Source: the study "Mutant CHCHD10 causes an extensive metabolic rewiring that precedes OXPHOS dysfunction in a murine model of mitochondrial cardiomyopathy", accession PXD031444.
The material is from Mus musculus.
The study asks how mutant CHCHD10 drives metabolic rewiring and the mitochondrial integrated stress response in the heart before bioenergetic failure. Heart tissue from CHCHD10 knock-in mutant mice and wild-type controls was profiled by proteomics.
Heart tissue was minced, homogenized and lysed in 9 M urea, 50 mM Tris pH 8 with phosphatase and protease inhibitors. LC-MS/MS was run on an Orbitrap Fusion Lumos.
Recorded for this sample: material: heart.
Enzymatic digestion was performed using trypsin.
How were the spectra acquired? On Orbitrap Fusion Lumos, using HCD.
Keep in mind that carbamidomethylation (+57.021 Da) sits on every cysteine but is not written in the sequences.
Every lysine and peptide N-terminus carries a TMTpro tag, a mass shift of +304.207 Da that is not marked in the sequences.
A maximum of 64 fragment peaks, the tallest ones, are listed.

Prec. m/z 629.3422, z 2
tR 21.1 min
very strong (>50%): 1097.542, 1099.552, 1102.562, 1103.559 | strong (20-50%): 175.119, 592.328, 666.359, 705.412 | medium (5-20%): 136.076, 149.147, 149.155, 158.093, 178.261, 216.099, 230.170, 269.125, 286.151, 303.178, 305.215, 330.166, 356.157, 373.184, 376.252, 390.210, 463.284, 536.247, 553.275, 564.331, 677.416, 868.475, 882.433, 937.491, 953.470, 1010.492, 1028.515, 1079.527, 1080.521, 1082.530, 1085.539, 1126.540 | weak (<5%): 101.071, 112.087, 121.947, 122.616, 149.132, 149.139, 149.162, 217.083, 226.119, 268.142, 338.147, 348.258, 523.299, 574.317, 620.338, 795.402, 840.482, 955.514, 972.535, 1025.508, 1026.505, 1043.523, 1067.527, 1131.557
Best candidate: ASEIYSQR [0.99]
Modified residues: only the fixed ones; Chemical formula: C48[13C]7H89N13[15N]2O18; Monoisotopic mass: 1256.6686 Da; Cleavages seen: 7 of 7; Organism: Mus musculus; Order not fixed by the main ion series: none
Fragment matches: 175.12 y1 +R; 303.18 y2 +Q; 390.21 y3 +S; 553.28 y4 +Y; 666.36 y5 +I; 795.40 y6 +E; 882.43 y7 +S; 376.25 b1 +A; 463.28 b2 +S; 592.33 b3 +E; 705.41 b4 +I; 868.48 b5 +Y; 955.51 b6 +S; 158.09 y1-NH3; 286.15 y2-NH3; 373.18 y3-NH3; 536.25 y4-NH3; 574.32 b3-H2O; 937.49 b6-H2O; 348.26 a1; 564.33 a3; 677.42 a4; 840.48 a5; 620.34 p-H2O(2+); 330.17 int. SEI; 101.07 Imm-Q; 112.09 Imm-R-NH3; 136.08 Imm-Y; 305.22 whole tag